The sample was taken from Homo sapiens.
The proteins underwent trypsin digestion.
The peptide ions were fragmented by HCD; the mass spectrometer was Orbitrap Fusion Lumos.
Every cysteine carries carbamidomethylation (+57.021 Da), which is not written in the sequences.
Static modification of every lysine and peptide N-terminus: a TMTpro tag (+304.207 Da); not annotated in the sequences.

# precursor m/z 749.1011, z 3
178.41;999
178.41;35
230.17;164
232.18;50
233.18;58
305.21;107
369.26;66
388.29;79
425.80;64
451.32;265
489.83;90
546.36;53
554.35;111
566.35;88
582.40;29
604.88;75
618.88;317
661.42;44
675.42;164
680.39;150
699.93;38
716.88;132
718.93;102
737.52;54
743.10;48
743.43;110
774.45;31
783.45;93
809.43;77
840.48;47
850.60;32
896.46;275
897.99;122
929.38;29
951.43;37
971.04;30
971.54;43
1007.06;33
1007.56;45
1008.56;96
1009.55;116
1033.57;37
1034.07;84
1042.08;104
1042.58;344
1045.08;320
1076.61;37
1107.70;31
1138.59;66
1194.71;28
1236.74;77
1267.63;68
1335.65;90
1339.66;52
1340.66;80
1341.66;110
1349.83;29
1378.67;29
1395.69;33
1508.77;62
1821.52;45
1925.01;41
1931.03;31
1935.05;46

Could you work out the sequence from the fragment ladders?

Converting the precursor at m/z 749.1011 (3+) to neutral mass gives 2244.281 Da.

The y ions, taken from the C-terminus, build up from water plus a proton (19.018):
y1 451.32: +432.30 = K(+304.21)
y2 566.35: +115.03 = D
y3 680.39: +114.04 = N
y4 809.43: +129.04 = E
y5 896.46: +87.03 = S
y6 1009.55: +113.09 = L/I
y7 1138.59: +129.04 = E
y8 1267.63: +129.04 = E
y9 1395.69: +128.06 = Q
y10 1508.77: +113.08 = L/I
Whole peptide (MH+) minus the last y ion: 736.52 = K(+304.21) with the terminal +304.21

b series read N-terminus first; origin at a proton (1.007):
b1 737.52: +736.51 = K(+304.21) with the terminal +304.21
b2 850.60: +113.08 = L/I
b4 1107.70: +257.10 = a gap that could be A + W, or C(+57.02) + P, or E + Q
b5 1236.74: +129.04 = E
b6 1349.83: +113.09 = L/I

The peptide in the match is KLQEELSENDK, at 2244.278 Da by calculation. The masses do not tell L from I, so that choice is not read from the ladders.

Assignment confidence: 99%
Explained peaks:
305.21 → intact tag
369.26 → b1^2
425.80 → b2^2
451.32 → y1
489.83 → b3^2
554.35 → b4^2
566.35 → y2
618.88 → b5^2
675.42 → b6^2
680.39 → y3
718.93 → b7^2
737.52 → b1
743.10 → parent-18^3
743.43 → parent-17^3
774.45 → b8-18^2
783.45 → b8^2
809.43 → y4
840.48 → b9^2
850.60 → b2
896.46 → y5
897.99 → b10^2
1009.55 → y6
1107.70 → b4
1138.59 → y7
1236.74 → b5
1267.63 → y8
1349.83 → b6
1378.67 → y9-17
1395.69 → y9
1508.77 → y10